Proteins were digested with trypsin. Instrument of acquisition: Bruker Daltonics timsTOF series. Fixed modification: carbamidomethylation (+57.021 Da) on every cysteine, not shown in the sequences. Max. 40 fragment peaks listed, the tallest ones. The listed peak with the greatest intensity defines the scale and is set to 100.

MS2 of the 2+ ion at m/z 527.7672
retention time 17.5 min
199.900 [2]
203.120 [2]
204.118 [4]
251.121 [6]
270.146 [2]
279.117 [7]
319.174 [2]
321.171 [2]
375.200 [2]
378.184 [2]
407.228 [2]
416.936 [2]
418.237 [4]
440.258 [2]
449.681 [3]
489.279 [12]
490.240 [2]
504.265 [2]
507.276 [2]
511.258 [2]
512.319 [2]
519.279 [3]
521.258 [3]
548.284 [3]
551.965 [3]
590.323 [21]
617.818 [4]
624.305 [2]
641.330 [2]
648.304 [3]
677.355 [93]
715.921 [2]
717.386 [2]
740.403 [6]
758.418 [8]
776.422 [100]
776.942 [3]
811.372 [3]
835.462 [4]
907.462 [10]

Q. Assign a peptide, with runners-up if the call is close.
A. {"FMVSTAVGSR": "99%"}

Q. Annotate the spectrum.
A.
y3 +GSR 319.174
y4 +V 418.237
y5 +A 489.279
y6 +T 590.323
y7 +S 677.355
y8 +V 776.422
y9 +M 907.462
b2 +FM 279.117
b3 +V 378.184
y8-H2O 758.418
a2 251.121

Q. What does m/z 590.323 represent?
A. The m/z 590.323 peak is y6, meaning the last 6 residues (TAVGSR), charge 1+.

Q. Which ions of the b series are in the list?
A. b2 and b3.

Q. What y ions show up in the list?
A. y3, y4, y5, y6, y7, y8 and y9.